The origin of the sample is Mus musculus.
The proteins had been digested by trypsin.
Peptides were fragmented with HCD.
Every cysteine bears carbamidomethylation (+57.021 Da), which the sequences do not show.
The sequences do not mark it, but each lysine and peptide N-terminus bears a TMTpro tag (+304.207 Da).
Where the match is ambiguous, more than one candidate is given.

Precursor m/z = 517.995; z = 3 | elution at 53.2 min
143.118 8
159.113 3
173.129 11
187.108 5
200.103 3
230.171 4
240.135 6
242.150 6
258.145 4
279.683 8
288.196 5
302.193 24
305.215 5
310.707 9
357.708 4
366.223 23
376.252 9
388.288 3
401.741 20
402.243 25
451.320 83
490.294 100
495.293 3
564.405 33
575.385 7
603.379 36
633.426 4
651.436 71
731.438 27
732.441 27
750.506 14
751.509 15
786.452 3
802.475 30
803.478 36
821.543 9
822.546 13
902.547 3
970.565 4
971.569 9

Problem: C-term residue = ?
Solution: The residue is lysine (K).

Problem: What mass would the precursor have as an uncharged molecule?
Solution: Multiplying (m/z − 1.00728) by 3 gives a neutral mass of 1550.963 Da.

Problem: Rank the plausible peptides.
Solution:
#1 ANIQAVSLK	0.99

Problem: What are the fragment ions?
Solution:
- 159.113: internal-VS-CO
- 187.108: internal-VS
- 200.103: internal-QA
- 240.135: internal-AVS-H2O
- 242.150: internal-IQ
- 258.145: internal-AVS
- 305.215: intact tag
- 376.252: b1
- 451.320: y1
- 490.294: b2
- 564.405: y2
- 575.385: a3
- 603.379: b3
- 633.426: y3-H2O
- 651.436: y3
- 731.438: b4
- 750.506: y4
- 802.475: b5
- 821.543: y5
- 970.565: b7-H2O